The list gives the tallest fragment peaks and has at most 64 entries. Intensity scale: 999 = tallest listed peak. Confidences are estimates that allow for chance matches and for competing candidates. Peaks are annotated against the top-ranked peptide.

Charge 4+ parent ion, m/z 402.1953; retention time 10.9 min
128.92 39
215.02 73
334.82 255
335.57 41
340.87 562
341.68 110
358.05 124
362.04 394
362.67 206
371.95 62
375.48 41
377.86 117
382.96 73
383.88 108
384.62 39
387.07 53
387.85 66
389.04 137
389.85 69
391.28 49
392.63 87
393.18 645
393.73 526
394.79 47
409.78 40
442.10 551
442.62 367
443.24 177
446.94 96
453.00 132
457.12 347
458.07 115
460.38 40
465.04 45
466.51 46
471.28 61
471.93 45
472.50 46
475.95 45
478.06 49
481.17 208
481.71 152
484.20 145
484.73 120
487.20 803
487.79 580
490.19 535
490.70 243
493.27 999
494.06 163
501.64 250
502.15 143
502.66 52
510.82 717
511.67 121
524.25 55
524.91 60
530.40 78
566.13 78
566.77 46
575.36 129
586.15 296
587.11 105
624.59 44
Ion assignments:
m/z 340.87: y8+++
m/z 358.05: b3
m/z 362.04: b6++
m/z 442.10: y7++
m/z 457.12: b4
m/z 458.07: b4 M+1
m/z 510.82: y8++
m/z 575.36: y9++
m/z 586.15: b5
m/z 587.11: b5 M+1
Leading candidate: HGYVEHSVRYQCK (confident, 99%)
Modifications: none; Chemical formula: C70H104N22O20S; Monoisotopic mass: 1604.7518 Da; Precursor error: +0.2 ppm; Intensity explained: 27%; Backbone bonds with an ion: 4 of 12; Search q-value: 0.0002; From protein: Haptoglobin (HP, P00738); Protein's organism: Homo sapiens; Neutral mass: 1604.752 Da

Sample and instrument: Sample origin: Homo sapiens. The study asks which serum proteins travel with IgA1 in circulating immune complexes in IgA nephropathy. Serum IgA1 from patients and healthy controls was purified and separated by size exclusion chromatography into three molecular forms: immune complexes, polymeric IgA1 and monomeric IgA1. Each form was proteolytically digested and its proteome profiled by LC-MS. Peptides were produced with trypsin as the protease. Spectra were acquired on LTQ Orbitrap Velos. Expect fragment mass errors of up to 0.5 m/z.